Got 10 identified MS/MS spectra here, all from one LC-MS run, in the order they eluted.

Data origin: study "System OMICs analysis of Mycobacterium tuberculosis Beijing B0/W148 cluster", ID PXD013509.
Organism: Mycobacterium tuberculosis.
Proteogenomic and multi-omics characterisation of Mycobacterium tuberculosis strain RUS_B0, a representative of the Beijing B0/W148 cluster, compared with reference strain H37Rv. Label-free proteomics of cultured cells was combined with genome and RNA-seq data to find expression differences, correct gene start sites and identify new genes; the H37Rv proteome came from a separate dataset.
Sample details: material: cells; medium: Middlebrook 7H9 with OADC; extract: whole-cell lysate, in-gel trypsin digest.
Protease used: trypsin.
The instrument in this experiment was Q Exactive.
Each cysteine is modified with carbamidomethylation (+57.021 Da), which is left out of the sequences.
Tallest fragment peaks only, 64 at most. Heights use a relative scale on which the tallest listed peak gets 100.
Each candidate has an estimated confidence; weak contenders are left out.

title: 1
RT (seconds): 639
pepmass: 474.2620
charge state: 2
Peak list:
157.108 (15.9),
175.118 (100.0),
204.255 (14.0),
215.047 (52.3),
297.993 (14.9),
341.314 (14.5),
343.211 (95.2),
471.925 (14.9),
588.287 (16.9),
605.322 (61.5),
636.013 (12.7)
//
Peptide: RPVHDPAR 0.90
PTMs: none
Error: -0.3 ppm
Intensity explained: 70%
Bonds covered: 2 of 7
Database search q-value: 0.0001
Observed mass: 946.509 Da
Annotated peaks:
ion	m/z
y1	175.118
y3	343.211
b5	605.322
y1-H2O	157.108
b5-NH3	588.287

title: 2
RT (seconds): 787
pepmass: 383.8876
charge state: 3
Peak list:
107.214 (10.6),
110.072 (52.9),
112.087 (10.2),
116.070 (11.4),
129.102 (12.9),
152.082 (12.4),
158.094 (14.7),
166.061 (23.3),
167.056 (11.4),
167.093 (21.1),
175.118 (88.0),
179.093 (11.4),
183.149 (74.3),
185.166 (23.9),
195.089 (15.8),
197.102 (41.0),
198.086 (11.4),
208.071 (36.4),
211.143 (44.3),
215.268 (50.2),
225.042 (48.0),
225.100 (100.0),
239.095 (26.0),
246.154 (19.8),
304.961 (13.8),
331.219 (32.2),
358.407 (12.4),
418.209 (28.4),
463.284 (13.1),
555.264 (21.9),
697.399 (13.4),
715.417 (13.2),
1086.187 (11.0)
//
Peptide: SHPIVAVDRR 0.90
PTMs: none
Error: -0.4 ppm
Intensity explained: 41%
Bonds covered: 4 of 9
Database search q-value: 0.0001
Observed mass: 1148.641 Da
Annotated peaks:
ion	m/z
y1	175.118
y2	331.219
y6	715.417
y8(2+)	463.284
b2	225.100
y1-NH3	158.094
y6-H2O	697.399
a2	197.102
immonium H	110.072
immonium R-NH3	112.087

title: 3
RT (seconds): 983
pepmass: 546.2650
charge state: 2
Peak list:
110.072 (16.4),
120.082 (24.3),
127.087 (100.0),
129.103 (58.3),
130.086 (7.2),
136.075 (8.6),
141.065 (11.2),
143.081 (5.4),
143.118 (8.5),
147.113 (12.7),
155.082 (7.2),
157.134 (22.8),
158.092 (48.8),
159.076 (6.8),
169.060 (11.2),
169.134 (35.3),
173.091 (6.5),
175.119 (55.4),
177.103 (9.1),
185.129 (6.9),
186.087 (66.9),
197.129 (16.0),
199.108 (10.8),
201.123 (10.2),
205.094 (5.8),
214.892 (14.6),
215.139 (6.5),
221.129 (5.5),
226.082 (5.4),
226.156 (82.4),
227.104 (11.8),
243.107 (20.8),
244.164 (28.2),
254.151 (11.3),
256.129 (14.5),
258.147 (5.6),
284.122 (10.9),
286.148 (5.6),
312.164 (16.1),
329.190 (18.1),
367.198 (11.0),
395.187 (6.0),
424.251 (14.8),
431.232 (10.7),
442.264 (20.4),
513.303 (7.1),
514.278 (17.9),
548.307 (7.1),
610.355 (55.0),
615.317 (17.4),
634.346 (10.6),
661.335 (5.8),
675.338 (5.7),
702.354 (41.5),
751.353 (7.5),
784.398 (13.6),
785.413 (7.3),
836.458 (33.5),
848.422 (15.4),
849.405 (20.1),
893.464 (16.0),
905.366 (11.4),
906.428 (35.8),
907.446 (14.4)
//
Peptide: NAGFSTANPGR 0.99
PTMs: none
Error: -0.1 ppm
Intensity explained: 32%
Bonds covered: 7 of 10
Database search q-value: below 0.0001
Species: Mycobacterium tuberculosis
Observed mass: 1090.515 Da
Annotated peaks:
ion	m/z
y1	175.119
y3	329.190
y5	514.278
y6	615.317
y7	702.354
y8	849.405
y9	906.428
b2	186.087
b3	243.107
y3-NH3	312.164
b2-NH3	169.060
b3-NH3	226.082
a2	158.092
immonium F	120.082

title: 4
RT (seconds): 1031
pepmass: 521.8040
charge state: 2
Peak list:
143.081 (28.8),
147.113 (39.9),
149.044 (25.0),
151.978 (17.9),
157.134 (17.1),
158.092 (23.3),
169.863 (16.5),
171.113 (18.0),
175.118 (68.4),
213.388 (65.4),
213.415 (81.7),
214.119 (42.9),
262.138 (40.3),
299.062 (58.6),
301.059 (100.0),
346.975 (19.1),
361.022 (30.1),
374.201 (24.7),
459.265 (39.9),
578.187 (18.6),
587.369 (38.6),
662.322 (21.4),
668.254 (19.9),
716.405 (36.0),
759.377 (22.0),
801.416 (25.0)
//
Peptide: AAALEKAAAAR 0.99
PTMs: none
Error: +0.3 ppm
Intensity explained: 30%
Bonds covered: 6 of 10
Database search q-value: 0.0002
Species: Mycobacterium tuberculosis
Observed mass: 1041.593 Da
Annotated peaks:
ion	m/z
y1	175.118
y5	459.265
y6	587.369
y7	716.405
b2	143.081
b3	214.119
y1-NH3	158.092

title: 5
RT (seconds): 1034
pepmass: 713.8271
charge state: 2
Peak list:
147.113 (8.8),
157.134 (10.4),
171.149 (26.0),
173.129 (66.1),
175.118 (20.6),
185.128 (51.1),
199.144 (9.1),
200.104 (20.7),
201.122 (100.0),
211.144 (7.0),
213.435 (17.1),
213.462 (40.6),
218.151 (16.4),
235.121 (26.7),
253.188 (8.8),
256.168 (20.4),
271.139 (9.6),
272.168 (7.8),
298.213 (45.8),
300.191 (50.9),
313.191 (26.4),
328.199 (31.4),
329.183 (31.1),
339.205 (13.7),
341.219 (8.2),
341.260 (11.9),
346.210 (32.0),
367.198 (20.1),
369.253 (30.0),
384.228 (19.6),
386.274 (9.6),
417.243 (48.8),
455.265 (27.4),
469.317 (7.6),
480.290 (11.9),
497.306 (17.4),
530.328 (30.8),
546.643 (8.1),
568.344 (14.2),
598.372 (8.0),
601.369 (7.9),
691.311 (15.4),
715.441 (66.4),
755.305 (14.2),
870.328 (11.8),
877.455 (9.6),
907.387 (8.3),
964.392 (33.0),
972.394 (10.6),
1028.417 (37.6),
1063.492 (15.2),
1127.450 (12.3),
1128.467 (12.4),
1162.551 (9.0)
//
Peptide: TVVVGTDGSDSSM[Oxidation]R 0.90
PTMs: oxidation on M13
Error: -0.6 ppm
Intensity explained: 29%
Bonds covered: 5 of 13
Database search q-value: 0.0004
Species: Mycobacterium tuberculosis
Observed mass: 1425.640 Da
Annotated peaks:
ion	m/z
y1	175.118
y7	755.305
y8	870.328
y11	1127.450
b2	201.122
b3	300.191
y10-CH4SO	964.392
a2	173.129
internal-VVV	298.213

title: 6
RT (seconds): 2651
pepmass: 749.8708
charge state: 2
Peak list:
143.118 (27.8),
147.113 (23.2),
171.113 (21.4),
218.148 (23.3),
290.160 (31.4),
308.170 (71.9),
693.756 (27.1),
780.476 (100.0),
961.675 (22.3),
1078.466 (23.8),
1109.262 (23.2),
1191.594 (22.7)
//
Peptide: GIHISAYSYASMAK 0.90
PTMs: none
Error: -1.0 ppm
Intensity explained: 53%
Bonds covered: 4 of 13
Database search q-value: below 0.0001
Species: Mycobacterium tuberculosis
Observed mass: 1497.727 Da
Annotated peaks:
ion	m/z
y1	147.113
y2	218.148
y11	1191.594
b2	171.113
b3	308.170
b3-H2O	290.160
a2	143.118

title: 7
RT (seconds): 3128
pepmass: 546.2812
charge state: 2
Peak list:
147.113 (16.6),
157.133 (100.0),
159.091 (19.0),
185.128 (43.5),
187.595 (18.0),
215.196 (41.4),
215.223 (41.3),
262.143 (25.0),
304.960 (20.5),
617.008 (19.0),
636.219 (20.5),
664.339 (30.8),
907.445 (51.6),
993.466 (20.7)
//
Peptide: ALGWTGMLDK 0.90
PTMs: none
Error: -0.2 ppm
Intensity explained: 61%
Bonds covered: 4 of 9
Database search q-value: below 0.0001
Species: Mycobacterium tuberculosis
Observed mass: 1090.548 Da
Annotated peaks:
ion	m/z
y1	147.113
y2	262.143
y6	664.339
y8	907.445
b2	185.128
a2	157.133
immonium W	159.091

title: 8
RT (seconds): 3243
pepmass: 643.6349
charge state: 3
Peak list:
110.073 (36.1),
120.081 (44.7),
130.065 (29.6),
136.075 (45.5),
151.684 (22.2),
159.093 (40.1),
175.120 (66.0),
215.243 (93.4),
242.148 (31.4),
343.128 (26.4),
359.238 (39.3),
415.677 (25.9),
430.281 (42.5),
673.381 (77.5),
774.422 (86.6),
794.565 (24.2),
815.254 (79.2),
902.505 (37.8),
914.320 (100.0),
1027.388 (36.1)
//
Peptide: DDGMHGSDVIQTGWALAR 0.90
PTMs: none
Error: -0.9 ppm
Intensity explained: 61%
Bonds covered: 7 of 17
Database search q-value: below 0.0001
Species: Mycobacterium tuberculosis
Observed mass: 1927.883 Da
Annotated peaks:
ion	m/z
y1	175.120
y3	359.238
y4	430.281
y6	673.381
y7	774.422
b8	815.254
b9	914.320
internal-IQ	242.148
immonium H	110.073
immonium W	159.093

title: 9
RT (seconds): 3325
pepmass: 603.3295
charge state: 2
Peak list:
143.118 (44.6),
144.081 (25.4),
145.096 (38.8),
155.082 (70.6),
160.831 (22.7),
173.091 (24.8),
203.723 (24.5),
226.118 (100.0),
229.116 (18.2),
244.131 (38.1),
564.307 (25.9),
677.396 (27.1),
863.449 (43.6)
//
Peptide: ATAVADIAAQFK 0.90
PTMs: none
Error: -0.6 ppm
Intensity explained: 77%
Bonds covered: 5 of 11
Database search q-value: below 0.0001
Species: Mycobacterium tuberculosis
Observed mass: 1204.644 Da
Annotated peaks:
ion	m/z
y5	564.307
y6	677.396
y8	863.449
b2	173.091
b3	244.131
b2-H2O	155.082
b3-H2O	226.118
a2	145.096
internal-DI	229.116

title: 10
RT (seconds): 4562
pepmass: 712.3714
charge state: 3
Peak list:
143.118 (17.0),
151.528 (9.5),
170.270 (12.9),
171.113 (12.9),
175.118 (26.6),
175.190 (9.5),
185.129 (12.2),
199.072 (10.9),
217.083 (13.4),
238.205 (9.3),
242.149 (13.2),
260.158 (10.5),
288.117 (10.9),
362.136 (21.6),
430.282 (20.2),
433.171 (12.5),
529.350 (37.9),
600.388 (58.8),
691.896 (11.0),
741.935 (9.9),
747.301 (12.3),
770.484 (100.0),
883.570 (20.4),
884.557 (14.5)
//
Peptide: ESYAENASLTDALGIAVAALR 0.90
PTMs: none
Error: +0.8 ppm
Intensity explained: 80%
Bonds covered: 7 of 20
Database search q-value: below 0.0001
Species: Mycobacterium tuberculosis
Observed mass: 2134.092 Da
Annotated peaks:
ion	m/z
y1	175.118
y4	430.282
y5	529.350
y6	600.388
y8	770.484
y9	883.570
b2	217.083
b2-H2O	199.072
b3-H2O	362.136
b4-H2O	433.171
b7-H2O	747.301
internal-LG-CO	143.118
internal-LG	171.113
internal-AL	185.129
internal-ALG	242.149